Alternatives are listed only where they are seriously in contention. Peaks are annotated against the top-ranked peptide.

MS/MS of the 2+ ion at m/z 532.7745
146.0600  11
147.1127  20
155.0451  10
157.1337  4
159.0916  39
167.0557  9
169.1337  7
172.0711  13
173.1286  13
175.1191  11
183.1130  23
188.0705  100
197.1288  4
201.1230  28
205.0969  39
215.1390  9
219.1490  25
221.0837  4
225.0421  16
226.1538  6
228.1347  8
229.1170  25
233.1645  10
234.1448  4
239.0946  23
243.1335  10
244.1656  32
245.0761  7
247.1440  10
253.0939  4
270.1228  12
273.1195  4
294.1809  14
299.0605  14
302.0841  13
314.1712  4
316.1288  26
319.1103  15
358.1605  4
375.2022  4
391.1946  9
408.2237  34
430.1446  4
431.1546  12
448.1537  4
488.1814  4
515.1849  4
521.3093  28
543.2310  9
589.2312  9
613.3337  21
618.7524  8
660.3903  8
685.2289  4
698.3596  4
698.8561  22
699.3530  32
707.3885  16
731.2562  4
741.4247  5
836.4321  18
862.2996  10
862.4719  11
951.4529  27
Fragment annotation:
147.1127  y1 +K
294.1809  y2 +F
408.2237  y3 +N
521.3093  y4 +L
707.3885  y5 +W
836.4321  y6 +E
951.4529  y7 +D
229.1170  b2 +LD
358.1605  b3 +E
391.1946  y3-NH3
201.1230  a2
375.2022  internal LNF
431.1546  internal DEW
159.0916  immonium W
Plausible peptides:
1. LDEWLNFK - 99%
Elemental formula: C51H73N11O14
Share of listed intensity explained: 29%
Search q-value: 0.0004
Protein: 3'-5' RNA helicase YTHDC2 (Ythdc2, A0A8I5ZKH1)
Protein's organism: Rattus norvegicus

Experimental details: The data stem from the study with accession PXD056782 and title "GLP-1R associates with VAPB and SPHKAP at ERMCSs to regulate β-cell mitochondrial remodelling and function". Origin (species): Rattus norvegicus. Recorded for this sample: material: beta cell line (insulinoma cells); extract: anti-FLAG co-immunoprecipitate, on-bead tryptic digest. Proteins were cut into peptides with trypsin. Which instrument and fragmentation? Q Exactive and HCD.